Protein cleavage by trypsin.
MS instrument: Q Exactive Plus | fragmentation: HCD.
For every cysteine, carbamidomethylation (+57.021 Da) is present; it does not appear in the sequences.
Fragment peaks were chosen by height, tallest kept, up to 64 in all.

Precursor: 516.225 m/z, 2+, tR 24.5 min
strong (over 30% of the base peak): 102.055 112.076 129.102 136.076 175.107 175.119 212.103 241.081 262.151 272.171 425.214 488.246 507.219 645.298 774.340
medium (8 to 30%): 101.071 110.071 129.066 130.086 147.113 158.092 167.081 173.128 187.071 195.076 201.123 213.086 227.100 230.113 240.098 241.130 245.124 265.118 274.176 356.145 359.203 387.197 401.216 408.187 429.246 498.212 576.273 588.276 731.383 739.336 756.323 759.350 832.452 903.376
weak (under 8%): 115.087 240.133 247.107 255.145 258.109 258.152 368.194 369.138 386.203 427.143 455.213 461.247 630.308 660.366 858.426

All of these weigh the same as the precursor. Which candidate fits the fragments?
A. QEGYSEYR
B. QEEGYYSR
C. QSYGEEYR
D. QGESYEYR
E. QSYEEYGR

It is B, QEEGYYSR. Matched fragment ions of the b and y series: 4 for A, 8 for B, 2 for C, 2 for D and 2 for E.

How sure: 0.99
Peak annotations:
- a1, 101.07
- E immonium, 102.06
- Y immonium, 136.08
- y1-17, 158.09
- y1, 175.12
- int(EG), 187.07
- a2, 230.11
- b2-18, 240.10
- b2-17, 241.08
- y2-17, 245.12
- b2, 258.11
- y2, 262.15
- b3-18, 369.14
- y3-17, 408.19
- y3, 425.21
- b4-17, 427.14
- precursor-18^2, 507.22
- y4, 588.28
- y5, 645.30
- y6-18, 756.32
- y6, 774.34
- y7, 903.38